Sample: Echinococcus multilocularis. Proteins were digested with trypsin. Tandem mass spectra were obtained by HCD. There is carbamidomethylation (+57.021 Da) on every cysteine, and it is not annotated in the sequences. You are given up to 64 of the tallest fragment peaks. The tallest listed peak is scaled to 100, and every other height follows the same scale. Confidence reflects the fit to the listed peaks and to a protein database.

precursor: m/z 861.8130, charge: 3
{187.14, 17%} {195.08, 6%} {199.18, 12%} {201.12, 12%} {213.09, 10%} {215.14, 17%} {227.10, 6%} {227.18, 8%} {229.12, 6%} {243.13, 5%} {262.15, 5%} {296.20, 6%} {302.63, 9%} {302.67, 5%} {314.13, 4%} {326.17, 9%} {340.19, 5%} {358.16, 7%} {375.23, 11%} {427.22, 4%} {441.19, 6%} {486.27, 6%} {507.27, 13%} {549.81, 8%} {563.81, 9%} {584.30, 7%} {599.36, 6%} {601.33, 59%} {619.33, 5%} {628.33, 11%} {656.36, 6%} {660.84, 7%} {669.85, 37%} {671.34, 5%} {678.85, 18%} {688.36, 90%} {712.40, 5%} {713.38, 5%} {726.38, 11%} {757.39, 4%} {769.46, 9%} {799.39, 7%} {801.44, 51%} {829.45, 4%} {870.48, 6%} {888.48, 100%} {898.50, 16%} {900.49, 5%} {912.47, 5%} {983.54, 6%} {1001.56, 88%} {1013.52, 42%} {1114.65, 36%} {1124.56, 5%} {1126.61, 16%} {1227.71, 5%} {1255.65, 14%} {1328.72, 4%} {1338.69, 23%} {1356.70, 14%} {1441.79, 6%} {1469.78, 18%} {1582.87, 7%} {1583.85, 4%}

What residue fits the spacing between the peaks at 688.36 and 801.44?
For a gap of 113.08, the match is leucine or isoleucine (L/I), with residue mass 113.08.

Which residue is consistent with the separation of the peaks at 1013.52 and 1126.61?
The distance between the peaks is 113.09, which fits the residue mass of leucine or isoleucine (L/I), 113.08.

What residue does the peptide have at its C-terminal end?
R, arginine.

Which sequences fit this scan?
  TLDRLGLEDLETLIISLSPELSR (prob. 0.99)

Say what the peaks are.
888.48  y_8
688.36  y_6
1001.56  y_9
601.33  y_5
801.44  y_7
1013.52  b_9
669.85  b_12-H2O^2
1114.65  y_10
1338.69  b_12-H2O
678.85  b_12^2
1469.78  b_13
215.14  b_2
187.14  a_2
1126.61  b_10
898.50  b_8
1255.65  b_11
1356.70  b_12
507.27  b_9^2
201.12  IS internal
199.18  LI-CO internal
375.23  y_3
726.38  b_13-H2O^2
628.33  b_11^2
563.81  b_10^2
769.46  b_7
227.18  LI internal
584.30  y_5-NH3
358.16  LED internal
1582.87  b_14
227.10  PE internal
599.36  b_5
229.12  LD internal
486.27  b_4
1441.79  a_13
983.54  y_9-H2O
243.13  LE internal
671.34  y_6-NH3
262.15  y_2
619.33  b_11-H2O^2
340.19  PEL internal
427.22  LSPE internal
314.13  SPE internal

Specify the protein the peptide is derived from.
GCS light chain (EmuJ_000887650, A0A068YG87), residues 100 to 122.

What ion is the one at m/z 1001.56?
The peak at m/z 1001.56 is assigned to y_9, which represents the last 9 residues (ISLSPELSR), charge 1+.